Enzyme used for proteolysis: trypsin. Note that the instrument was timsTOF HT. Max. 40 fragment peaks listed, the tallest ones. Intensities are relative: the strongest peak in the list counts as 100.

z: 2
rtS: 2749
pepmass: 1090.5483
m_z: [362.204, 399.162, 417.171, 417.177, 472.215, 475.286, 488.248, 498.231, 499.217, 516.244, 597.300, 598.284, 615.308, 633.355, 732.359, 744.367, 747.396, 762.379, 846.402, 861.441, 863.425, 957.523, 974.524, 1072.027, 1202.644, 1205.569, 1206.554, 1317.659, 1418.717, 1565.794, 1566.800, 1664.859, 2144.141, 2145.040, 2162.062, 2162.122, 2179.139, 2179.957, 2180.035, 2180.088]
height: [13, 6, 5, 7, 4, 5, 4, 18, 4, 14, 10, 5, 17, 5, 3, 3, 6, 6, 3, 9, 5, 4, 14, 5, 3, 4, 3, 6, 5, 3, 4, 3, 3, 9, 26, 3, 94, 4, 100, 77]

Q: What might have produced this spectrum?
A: SNNTVVFTDEVLNNSAINTK
Conf.: almost certain, 99%

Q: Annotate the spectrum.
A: {"y3": 362.204, "y4": 475.286, "y6": 633.355, "y7": 747.396, "y8": 861.441, "y9": 974.524, "y11": 1202.644, "y12": 1317.659, "y13": 1418.717, "y14": 1565.794, "y15": 1664.859, "b4": 417.171, "b5": 516.244, "b6": 615.308, "b7": 762.379, "b8": 863.425, "b11": 1206.554, "b4-H2O": 399.162, "b5-H2O": 498.231, "b5-NH3": 499.217, "b6-H2O": 597.300, "b6-NH3": 598.284, "b7-H2O": 744.367, "b8-NH3": 846.402, "a5": 488.248, "prec": 2180.088, "y14 iso1": 1566.800}